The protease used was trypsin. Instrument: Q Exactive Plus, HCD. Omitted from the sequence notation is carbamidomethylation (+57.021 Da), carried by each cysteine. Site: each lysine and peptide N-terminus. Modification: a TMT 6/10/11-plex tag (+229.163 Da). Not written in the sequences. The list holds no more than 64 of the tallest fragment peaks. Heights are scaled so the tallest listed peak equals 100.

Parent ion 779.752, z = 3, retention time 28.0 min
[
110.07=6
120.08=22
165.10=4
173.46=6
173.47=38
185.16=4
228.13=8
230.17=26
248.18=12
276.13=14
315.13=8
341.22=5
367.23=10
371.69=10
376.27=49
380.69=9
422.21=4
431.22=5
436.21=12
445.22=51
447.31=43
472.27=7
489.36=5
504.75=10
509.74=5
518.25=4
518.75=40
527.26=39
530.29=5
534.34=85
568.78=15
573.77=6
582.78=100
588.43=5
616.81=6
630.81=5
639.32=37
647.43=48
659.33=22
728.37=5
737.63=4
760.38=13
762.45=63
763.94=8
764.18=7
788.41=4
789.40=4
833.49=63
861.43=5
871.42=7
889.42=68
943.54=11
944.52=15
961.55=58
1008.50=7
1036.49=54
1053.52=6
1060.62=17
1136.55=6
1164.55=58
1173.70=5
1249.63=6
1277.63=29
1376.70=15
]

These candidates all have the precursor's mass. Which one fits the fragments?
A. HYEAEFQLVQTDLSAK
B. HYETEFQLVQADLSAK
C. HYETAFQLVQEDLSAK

Select B (HYETEFQLVQADLSAK).

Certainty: confident
What each peak is:
b7++: 582.78
y3: 534.34
b5: 889.42
y5: 762.45
y6: 833.49
b7: 1164.55
y7: 961.55
b6: 1036.49
b5++: 445.22
y1: 376.27
y4: 647.43
y2: 447.31
b6++: 518.75
b8++: 639.32
b8: 1277.63
cleaved tag: 230.17
F immonium: 120.08
b3: 659.33
y8: 1060.62
b9: 1376.70
y7-NH3: 944.52
internal-FQ: 276.13
b4: 760.38
b5-H2O++: 436.21
y7-H2O: 943.54
b1: 367.23
b4-H2O++: 371.69
b4++: 380.69
internal-QAD: 315.13
internal-VQ: 228.13
b5-H2O: 871.42
a6: 1008.50
y7-H2O++: 472.27
b7-H2O++: 573.77
a7: 1136.55
H immonium: 110.07
a8: 1249.63
b2: 530.29
b6-H2O++: 509.74
b8-NH3++: 630.81
y9: 1173.70
internal-QLV: 341.22
a5: 861.43
b11++: 788.41